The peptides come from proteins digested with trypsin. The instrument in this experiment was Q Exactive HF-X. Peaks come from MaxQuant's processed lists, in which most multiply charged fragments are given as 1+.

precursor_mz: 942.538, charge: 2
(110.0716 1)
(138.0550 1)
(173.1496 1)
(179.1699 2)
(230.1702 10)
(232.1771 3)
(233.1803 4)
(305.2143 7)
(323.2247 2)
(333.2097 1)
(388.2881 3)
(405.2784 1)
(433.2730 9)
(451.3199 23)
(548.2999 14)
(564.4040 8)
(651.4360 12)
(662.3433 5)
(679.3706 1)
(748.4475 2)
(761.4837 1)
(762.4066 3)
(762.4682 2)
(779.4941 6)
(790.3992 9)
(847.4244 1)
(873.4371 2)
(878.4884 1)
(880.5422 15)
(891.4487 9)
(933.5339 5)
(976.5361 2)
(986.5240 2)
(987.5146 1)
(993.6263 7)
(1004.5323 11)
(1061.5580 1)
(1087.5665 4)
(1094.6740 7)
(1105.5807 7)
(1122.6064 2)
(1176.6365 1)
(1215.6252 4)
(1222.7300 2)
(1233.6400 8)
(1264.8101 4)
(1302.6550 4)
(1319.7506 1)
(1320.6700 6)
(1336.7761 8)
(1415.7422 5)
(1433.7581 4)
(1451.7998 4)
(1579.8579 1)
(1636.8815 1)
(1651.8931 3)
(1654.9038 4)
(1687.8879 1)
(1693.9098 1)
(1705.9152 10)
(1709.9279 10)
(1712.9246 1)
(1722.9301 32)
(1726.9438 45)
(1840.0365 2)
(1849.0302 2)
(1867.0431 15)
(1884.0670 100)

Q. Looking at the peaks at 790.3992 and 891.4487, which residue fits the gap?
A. The difference is 101.0495, which corresponds to threonine (T), residue mass 101.0477.

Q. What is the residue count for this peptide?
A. 11 residues long.

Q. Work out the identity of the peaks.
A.
ion	m/z
precursor	1884.0670
y(1)	451.3199
y(5)	880.5422
b(2)	548.2999
y(3)	651.4360
b(6)	1004.5323
b(4)	790.3992
b(5)	891.4487
b(1)	433.2730
y(9)	1336.7761
b(8)	1233.6400
y(2)	564.4040
b(7)	1105.5807
y(7)	1094.6740
intact tag	305.2143
y(6)	993.6263
y(4)	779.4941
b(9)	1320.6700
precursor-18^2	933.5339
b(3)	662.3433
b(10)-18	1415.7422
b(10)	1433.7581
y(10)	1451.7998
b(8)-18	1215.6252
b(7)-18	1087.5665
b(9)-18	1302.6550
a(4)	762.4066
b(6)-18	986.5240
a(6)	976.5361
b(5)-18	873.4371
y(4)-17	762.4682
y(8)	1222.7300
a(1)	405.2784
y(9)-17	1319.7506
y(4)-18	761.4837
b(6)-17	987.5146

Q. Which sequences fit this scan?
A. (+304.21)-QDNQTLTQSLK(+304.21) (0.99)

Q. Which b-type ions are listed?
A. b1, b2, b3, b4, b5, b6, b7, b8, b9 and b10.

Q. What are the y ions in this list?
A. y1, y2, y3, y4, y5, y6, y7, y8, y9 and y10.

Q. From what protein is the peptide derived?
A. Vesicle transport protein USE1 (USE1, A0A9F2QZP1), residues 200 to 210.

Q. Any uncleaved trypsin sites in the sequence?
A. None present.